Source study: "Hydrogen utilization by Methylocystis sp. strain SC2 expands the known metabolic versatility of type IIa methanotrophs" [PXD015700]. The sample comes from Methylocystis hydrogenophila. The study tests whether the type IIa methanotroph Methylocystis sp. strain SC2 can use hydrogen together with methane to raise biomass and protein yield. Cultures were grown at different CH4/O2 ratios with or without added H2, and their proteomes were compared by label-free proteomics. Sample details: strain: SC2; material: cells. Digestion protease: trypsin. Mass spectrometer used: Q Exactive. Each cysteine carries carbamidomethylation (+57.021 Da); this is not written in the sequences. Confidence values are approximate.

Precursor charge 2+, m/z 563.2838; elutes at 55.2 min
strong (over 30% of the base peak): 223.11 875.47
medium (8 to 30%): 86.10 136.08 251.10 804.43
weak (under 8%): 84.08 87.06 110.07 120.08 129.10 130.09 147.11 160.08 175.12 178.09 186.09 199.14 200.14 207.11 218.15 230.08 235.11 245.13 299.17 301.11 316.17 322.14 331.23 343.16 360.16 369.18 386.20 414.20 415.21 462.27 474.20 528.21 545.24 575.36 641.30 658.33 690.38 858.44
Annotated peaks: y(1) = 147.11, y(2) = 218.15, y(3) = 331.23, y(4) = 462.27, y(5) = 575.36, y(6) = 690.38, y(7) = 804.43, y(8) = 875.47, b(2) = 251.10, b(3) = 322.14, y(1)-H2O = 129.10, y(1)-NH3 = 130.09, y(2)-H2O = 200.14, y(8)-NH3 = 858.44, a(2) = 223.11, int(AN) = 186.09, int(YA-CO) = 207.11, int(ND) = 230.08, int(YA) = 235.11, int(IM) = 245.13, int(AND) = 301.11, int(MLA) = 316.17, int(NDI) = 343.16, int(DIM) = 360.16, int(ANDI) = 414.20, int(NDIM) = 474.20, Imm-K-NH3 = 84.08, Imm-L/I = 86.10, Imm-N = 87.06, Imm-Y = 136.08
Match: SYANDIMLAK [99%]
Mods: none | Formula: C49H80N12O16S | Bond coverage: 8 of 9 | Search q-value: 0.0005 | Neutral mass: 1124.553 Da